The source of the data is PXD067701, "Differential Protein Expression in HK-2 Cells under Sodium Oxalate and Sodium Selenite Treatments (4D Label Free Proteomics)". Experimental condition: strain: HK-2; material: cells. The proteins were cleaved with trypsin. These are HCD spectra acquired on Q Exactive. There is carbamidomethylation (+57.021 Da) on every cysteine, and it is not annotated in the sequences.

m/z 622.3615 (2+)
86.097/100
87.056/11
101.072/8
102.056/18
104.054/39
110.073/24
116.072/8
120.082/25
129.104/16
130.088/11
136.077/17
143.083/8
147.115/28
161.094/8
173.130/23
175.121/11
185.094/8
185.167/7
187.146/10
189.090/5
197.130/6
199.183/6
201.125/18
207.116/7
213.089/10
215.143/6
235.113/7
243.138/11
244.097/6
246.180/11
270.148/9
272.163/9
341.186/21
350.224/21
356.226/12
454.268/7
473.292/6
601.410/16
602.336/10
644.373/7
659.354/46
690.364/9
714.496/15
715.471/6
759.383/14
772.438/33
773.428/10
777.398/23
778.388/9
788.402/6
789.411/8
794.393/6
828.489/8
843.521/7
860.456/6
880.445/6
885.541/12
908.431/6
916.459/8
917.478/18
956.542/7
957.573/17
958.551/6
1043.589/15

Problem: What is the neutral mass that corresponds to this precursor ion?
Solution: The m/z less the proton mass (1.00728), all multiplied by 2, is 1242.708 Da.

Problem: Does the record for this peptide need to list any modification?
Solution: None to report.

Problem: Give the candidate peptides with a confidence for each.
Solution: {"SLSALIGEAVGAR": "confident, 99%"}

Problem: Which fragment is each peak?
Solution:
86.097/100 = imm L/I
87.056/11 = ?
101.072/8 = ?
102.056/18 = imm E
104.054/39 = ?
110.073/24 = ?
116.072/8 = ?
120.082/25 = ?
129.104/16 = ?
130.088/11 = ?
136.077/17 = ?
143.083/8 = ?
147.115/28 = ?
161.094/8 = ?
173.130/23 = a2
175.121/11 = y1
185.094/8 = ?
185.167/7 = ?
187.146/10 = ?
189.090/5 = ?
197.130/6 = ?
199.183/6 = ?
201.125/18 = b2
207.116/7 = ?
213.089/10 = ?
215.143/6 = ?
235.113/7 = ?
243.138/11 = ?
244.097/6 = ?
246.180/11 = ?
270.148/9 = b3-H2O
272.163/9 = internal-LSA
341.186/21 = b4-H2O
350.224/21 = ?
356.226/12 = ?
454.268/7 = b5-H2O
473.292/6 = y5
601.410/16 = ?
602.336/10 = y6
644.373/7 = ?
659.354/46 = y7
690.364/9 = ?
714.496/15 = ?
715.471/6 = ?
759.383/14 = ?
772.438/33 = y8
773.428/10 = ?
777.398/23 = ?
778.388/9 = ?
788.402/6 = ?
789.411/8 = ?
794.393/6 = ?
828.489/8 = ?
843.521/7 = ?
860.456/6 = ?
880.445/6 = ?
885.541/12 = y9
908.431/6 = ?
916.459/8 = ?
917.478/18 = ?
956.542/7 = y10
957.573/17 = ?
958.551/6 = ?
1043.589/15 = y11